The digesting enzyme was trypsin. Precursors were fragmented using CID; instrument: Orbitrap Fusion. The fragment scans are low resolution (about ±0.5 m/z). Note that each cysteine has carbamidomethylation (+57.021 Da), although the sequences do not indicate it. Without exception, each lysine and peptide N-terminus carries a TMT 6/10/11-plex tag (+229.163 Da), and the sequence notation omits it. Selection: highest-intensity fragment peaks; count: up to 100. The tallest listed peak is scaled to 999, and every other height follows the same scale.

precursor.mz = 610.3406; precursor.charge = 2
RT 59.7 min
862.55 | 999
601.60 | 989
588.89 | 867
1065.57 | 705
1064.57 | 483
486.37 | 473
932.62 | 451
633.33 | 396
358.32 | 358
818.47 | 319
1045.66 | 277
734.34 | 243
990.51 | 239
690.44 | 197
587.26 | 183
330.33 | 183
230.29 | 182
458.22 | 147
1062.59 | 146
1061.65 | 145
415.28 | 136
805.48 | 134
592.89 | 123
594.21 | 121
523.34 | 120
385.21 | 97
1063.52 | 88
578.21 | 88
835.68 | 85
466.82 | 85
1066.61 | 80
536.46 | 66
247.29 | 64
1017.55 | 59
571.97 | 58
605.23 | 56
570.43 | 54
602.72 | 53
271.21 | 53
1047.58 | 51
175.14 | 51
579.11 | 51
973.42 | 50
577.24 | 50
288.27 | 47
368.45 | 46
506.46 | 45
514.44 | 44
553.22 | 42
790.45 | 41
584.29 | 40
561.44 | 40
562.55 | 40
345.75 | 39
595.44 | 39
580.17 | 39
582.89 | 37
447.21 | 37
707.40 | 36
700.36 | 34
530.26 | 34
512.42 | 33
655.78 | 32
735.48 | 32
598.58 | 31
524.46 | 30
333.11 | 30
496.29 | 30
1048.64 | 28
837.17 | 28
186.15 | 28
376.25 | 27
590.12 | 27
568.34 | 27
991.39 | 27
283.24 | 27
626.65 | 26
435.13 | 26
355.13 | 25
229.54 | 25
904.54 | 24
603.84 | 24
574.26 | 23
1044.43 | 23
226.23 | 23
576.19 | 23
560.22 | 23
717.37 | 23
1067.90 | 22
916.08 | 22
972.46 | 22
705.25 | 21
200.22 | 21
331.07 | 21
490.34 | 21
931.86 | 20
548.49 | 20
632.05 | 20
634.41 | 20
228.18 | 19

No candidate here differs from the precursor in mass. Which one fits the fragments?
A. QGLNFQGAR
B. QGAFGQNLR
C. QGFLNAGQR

Option B: QGAFGQNLR. b and y ions matched: 7 for A, 15 for B and 7 for C.

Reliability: confident
Fragment matches: 175.14 (y1), 271.21 (y2-NH3), 288.27 (y2), 330.33 (a1), 358.32 (b1), 385.21 (y3-NH3), 415.28 (b2), 458.22 (a3), 486.37 (b3), 530.26 (y4), 587.26 (y5), 601.60 (prec-H2O 2+), 633.33 (b4), 634.41 (b4 M+1), 690.44 (b5), 717.37 (y6-NH3), 734.34 (y6), 735.48 (y6 M+1), 805.48 (y7), 818.47 (b6), 862.55 (y8), 904.54 (a7), 932.62 (b7), 1045.66 (b8)